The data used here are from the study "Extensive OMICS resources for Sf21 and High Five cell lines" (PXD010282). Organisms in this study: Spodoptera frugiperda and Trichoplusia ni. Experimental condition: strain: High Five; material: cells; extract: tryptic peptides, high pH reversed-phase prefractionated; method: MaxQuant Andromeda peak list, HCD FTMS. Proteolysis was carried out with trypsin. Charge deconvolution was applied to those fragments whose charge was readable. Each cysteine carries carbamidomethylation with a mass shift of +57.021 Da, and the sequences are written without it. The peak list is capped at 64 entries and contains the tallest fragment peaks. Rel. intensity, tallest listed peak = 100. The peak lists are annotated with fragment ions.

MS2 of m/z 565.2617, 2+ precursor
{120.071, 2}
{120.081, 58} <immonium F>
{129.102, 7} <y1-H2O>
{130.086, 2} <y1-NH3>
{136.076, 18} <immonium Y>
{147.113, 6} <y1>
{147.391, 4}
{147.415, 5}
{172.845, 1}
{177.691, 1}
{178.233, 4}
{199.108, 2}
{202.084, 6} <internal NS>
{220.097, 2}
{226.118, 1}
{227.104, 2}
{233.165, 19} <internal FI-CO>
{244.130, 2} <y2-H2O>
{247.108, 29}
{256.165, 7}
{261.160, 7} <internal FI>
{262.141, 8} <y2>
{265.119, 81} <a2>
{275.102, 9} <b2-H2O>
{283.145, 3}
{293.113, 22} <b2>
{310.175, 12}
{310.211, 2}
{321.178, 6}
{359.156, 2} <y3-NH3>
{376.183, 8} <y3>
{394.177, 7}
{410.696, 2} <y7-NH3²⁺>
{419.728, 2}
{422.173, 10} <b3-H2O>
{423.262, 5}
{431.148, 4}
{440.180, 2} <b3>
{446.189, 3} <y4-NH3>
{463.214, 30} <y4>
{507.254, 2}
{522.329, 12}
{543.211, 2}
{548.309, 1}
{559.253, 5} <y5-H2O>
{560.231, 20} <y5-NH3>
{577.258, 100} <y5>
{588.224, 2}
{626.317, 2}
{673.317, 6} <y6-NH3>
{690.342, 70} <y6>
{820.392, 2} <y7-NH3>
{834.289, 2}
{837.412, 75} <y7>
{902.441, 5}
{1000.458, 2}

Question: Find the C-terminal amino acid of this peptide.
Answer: Lysine (K)

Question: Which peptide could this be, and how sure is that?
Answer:
1. EYFINSNDK [confident, 99%]

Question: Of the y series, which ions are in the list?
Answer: y1, y2, y3, y4, y5, y6 and y7.

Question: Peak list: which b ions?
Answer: b2 and b3.

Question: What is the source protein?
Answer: Phytanoyl-CoA dioxygenase domain-containing protein 1 homolog (LOC113507424, A0A7E5WYY6, Trichoplusia ni), residues 62 to 70.

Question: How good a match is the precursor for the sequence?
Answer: +0.1 ppm, based on a calculated m/z of 565.2617.